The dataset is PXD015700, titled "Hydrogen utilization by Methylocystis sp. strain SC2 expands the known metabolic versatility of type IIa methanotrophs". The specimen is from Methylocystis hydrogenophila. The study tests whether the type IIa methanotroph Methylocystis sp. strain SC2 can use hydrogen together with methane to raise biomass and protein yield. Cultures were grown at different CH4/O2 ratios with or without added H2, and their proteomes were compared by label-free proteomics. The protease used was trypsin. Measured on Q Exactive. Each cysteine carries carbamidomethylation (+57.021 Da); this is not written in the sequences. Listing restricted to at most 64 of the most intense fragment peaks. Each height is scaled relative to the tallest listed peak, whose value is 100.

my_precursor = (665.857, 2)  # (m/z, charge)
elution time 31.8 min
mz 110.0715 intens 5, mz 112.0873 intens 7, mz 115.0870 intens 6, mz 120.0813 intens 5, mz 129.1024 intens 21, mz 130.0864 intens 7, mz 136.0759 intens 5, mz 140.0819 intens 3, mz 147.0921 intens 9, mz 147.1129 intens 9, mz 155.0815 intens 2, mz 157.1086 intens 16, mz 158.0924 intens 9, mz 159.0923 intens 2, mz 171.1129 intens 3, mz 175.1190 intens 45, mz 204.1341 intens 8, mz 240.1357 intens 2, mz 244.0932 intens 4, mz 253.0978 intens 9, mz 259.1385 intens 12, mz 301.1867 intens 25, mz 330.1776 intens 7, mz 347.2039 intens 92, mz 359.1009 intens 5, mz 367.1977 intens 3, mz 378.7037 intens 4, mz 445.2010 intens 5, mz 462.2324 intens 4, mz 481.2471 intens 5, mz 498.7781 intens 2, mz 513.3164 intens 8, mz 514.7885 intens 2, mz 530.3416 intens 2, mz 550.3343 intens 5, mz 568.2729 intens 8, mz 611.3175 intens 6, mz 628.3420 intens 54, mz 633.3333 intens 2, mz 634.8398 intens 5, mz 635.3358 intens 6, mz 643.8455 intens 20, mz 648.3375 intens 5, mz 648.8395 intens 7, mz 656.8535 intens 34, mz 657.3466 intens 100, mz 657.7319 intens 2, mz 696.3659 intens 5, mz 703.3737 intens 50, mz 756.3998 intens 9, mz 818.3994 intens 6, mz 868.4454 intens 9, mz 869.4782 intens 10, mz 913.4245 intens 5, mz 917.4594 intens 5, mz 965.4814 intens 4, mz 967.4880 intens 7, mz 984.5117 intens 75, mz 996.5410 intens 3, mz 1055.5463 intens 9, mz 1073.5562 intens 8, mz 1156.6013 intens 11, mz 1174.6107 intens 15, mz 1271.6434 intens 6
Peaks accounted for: imm. R-NH3 (112.0873) | y1-H2O (157.1086) | y1-NH3 (158.0924) | y1 (175.1190) | DQ internal (244.0932) | y2-NH3 (259.1385) | y3-NH3 (330.1776) | y3 (347.2039) | b7++ (378.7037) | y4-NH3 (445.2010) | y4 (462.2324) | b5 (513.3164) | b6-NH3 (611.3175) | b6 (628.3420) | precursor-H2O++ (656.8535) | precursor-NH3++ (657.3466) | y6 (703.3737) | b7 (756.3998) | y7 (818.3994) | b8 (869.4782) | y8 (917.4594) | b9-NH3 (967.4880) | b9 (984.5117) | b10 (1055.5463) | y10 (1073.5562) | b11 (1156.6013) | y11 (1174.6107)
Interpretation: RTGVVDQIDATR
Est. probability: 0.99
PTMs: none
Intensity explained: 73%
Backbone bonds with an ion: 10 of 11
Source protein: DNA-directed RNA polymerase subunit beta (rpoB, A0ABX6EIZ4)
Neutral mass: 1329.699 Da
Order not fixed by the main ion series: G3-V4